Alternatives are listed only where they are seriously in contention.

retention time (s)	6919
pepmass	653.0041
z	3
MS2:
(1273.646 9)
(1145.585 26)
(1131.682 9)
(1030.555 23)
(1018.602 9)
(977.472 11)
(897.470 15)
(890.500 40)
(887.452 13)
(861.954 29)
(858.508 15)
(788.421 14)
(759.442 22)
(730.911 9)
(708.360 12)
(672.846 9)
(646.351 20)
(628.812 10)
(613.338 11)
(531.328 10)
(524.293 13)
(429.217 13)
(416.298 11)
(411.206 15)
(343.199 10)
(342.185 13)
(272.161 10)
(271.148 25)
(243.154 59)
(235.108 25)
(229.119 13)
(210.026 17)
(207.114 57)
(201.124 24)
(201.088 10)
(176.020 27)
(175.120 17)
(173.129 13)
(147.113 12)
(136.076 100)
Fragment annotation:
ion	m/z
y1	147.113
y7	890.500
y8	1018.602
y9	1131.682
y12^2	730.911
y13^2	788.421
y14^2	861.954
y15^2	897.470
b2	235.108
a2	207.114
immonium Y	136.076
Interpretation: YAFDEAELKPYLQLEK
ID confidence: 0.99
Other candidates: none found
Modifications: none | Formula: C92H137N19O28 | Theoretical neutral mass: 1955.9880 Da | Explained intensity: 40% | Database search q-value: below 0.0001 | Order taken from the database: E5-E7, P10-E15

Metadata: Digestion: trypsin. Run on Q Exactive.